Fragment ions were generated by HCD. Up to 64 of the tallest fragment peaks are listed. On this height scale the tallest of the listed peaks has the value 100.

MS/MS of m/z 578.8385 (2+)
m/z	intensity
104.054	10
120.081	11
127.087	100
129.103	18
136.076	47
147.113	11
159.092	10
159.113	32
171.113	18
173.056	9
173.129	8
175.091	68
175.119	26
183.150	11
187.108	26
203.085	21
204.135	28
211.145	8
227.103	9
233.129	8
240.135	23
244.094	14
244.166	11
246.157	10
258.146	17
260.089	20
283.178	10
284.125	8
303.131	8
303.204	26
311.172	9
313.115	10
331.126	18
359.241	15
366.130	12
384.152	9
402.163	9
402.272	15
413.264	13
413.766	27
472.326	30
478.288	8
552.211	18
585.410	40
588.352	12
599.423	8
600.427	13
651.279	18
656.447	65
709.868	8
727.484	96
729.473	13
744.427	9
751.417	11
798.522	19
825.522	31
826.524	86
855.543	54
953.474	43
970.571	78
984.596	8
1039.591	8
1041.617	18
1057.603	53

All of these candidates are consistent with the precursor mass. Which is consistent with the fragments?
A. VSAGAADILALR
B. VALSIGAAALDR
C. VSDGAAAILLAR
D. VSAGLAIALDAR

C.

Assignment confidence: 99%
Annotated peaks: 727.484 (y7), 970.571 (y10), 656.447 (y6), 855.543 (y9), 1057.603 (y11), 585.410 (y5), 159.113 (a2), 472.326 (y4), 175.119 (y1), 187.108 (b2), 260.089 (int SDG), 798.522 (y8), 331.126 (int SDGA), 359.241 (y3), 244.094 (int DGA), 246.157 (y2), 1039.591 (y11-H2O), 284.125 (b3-H2O)